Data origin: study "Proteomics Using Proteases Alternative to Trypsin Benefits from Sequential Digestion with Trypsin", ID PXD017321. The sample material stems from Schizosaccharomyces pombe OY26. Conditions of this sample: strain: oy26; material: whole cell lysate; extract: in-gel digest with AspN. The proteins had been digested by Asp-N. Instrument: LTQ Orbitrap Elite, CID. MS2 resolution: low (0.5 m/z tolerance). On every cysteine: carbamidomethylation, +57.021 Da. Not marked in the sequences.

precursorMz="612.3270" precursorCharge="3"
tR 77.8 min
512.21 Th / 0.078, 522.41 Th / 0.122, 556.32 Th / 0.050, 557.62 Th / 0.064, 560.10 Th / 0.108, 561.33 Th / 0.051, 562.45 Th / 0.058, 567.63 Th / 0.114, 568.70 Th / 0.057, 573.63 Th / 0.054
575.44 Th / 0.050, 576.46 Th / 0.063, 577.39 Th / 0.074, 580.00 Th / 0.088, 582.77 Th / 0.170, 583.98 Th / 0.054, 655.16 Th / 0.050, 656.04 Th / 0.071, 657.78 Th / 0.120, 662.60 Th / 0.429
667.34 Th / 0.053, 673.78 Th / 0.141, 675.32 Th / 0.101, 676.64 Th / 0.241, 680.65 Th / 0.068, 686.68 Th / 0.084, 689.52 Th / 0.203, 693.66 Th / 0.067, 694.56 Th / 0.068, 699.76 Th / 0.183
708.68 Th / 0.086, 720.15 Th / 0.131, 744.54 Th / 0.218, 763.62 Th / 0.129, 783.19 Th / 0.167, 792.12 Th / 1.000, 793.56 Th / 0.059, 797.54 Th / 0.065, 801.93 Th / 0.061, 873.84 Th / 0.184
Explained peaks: 512.21 [y5] | 556.32 [b6] | 577.39 [b12++] | 662.60 [b14++] | 720.15 [b15++] | 763.62 [b16++] | 792.12 [b17++] | 797.54 [b9] | 873.84 [b18++]
Peptide: DKLGAAIGATRVAVDSGYA (confidence 0.99)
Modified residues: none; Molecular formula: C79H131N23O27; Calculated mass: 1833.9585 Da; Organism: Schizosaccharomyces pombe